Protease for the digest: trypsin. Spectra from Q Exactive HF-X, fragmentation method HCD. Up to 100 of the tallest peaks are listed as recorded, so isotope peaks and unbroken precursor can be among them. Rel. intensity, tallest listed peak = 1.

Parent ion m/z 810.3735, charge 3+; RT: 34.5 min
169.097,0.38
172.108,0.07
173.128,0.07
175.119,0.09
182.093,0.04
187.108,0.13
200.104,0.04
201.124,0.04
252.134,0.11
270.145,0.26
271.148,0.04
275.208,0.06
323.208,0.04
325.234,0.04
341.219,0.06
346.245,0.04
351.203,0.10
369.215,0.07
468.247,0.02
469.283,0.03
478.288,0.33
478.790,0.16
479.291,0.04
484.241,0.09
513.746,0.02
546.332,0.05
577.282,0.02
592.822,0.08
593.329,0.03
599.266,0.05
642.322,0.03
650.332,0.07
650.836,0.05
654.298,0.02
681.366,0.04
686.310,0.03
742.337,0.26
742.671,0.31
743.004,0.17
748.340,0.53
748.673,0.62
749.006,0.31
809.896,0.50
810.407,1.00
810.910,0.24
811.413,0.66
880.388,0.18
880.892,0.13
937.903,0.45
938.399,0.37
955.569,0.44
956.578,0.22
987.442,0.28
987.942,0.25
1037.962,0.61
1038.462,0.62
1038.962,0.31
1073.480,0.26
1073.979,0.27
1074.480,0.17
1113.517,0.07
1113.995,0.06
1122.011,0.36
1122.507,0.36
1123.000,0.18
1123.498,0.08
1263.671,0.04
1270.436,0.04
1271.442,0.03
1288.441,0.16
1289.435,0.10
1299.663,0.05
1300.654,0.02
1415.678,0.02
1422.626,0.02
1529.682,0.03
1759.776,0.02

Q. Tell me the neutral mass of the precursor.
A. The value is 2428.099 Da, the product of (m/z − 1.00728) and 3.

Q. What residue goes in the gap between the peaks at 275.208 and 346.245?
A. That is a gap of 71.037, so it matches alanine (A) (residue mass 71.037).

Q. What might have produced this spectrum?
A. {"SVPATVDDDDDDNDPENRIAKK": "99%"}

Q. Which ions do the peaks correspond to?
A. 169.10 -> b2-H2O+, 173.13 -> internal-TV-CO, 187.11 -> b2+, 201.12 -> internal-TV, 252.13 -> internal-PAT-H2O, 270.15 -> internal-PAT, 271.15 -> internal-PAT isotope, 275.21 -> y2+, 346.25 -> y3+, 369.22 -> internal-VPAT, 469.28 -> y8-H2O++, 478.29 -> y8++, 478.79 -> y8++ isotope, 479.29 -> y8++ 2nd isotope, 484.24 -> internal-PATVD, 592.82 -> y10++, 593.33 -> y10++ isotope, 599.27 -> internal-PATVDD, 650.33 -> y11++, 650.84 -> y11++ isotope, 681.37 -> internal-PENRIA, 748.34 -> y20+++, 748.67 -> y20+++ isotope, 749.01 -> y20+++ 2nd isotope, 880.39 -> y15++, 880.89 -> y15++ isotope, 937.90 -> y16++, 938.40 -> y16++ isotope, 955.57 -> y8+, 956.58 -> y8+ isotope, 987.44 -> y17++, 987.94 -> y17++ isotope, 1037.96 -> y18++, 1038.46 -> y18++ isotope, 1038.96 -> y18++ 2nd isotope, 1073.48 -> y19++, 1073.98 -> y19++ isotope, 1074.48 -> y19++ 2nd isotope, 1122.01 -> y20++, 1122.51 -> y20++ isotope, 1123.00 -> y20++ 2nd isotope, 1123.50 -> y20++ 3rd isotope, 1299.66 -> y11+, 1759.78 -> y15+